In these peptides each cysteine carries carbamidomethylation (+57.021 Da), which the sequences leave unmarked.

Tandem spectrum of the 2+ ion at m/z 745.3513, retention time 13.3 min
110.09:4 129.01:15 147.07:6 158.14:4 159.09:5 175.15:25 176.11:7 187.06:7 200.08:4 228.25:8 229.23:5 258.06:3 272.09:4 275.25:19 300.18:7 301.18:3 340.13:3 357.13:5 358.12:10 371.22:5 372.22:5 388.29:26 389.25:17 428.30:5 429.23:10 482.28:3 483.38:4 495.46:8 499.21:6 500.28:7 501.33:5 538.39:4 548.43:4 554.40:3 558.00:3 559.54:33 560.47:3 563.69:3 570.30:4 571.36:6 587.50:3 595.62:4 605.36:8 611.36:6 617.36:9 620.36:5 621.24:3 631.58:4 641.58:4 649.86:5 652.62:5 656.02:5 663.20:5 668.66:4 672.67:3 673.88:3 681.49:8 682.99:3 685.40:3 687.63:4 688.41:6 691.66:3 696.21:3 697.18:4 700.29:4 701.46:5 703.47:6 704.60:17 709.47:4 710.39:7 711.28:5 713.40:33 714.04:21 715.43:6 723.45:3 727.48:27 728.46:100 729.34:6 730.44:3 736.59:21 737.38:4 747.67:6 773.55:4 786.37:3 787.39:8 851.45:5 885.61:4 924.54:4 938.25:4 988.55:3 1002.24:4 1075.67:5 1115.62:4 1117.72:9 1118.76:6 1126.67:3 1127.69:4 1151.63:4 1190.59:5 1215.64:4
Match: DALDSHM(+15.99)VGGTDKK
Match confidence: confident, 99%
PTMs: oxidation on M7; Calculated mass: 1488.6879 Da; Precursor mass error: +0.1 ppm; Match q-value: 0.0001; Protein's organism: Toxoplasma gondii; Order taken from the database: D1-A2, D4-S5, G10-D12
Identified fragments: 736.59 precursor-H2O(2+), 275.25 y(2), 704.60 y(7), 605.36 y(6), 300.18 b(3), 187.06 b(2), 147.07 y(1), 611.36 a(6), 372.22 y(3)-H2O, 1190.59 y(11), 851.45 y(8), 159.09 a(2), 1215.64 b(12), 110.09 H immonium, 548.43 y(5), 988.55 y(9), 786.37 b(7)

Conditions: Organism: Toxoplasma gondii. Proteolytic enzyme: trypsin. Which instrument? Orbitrap Eclipse. Fragment m/z values are accurate only to about 0.5.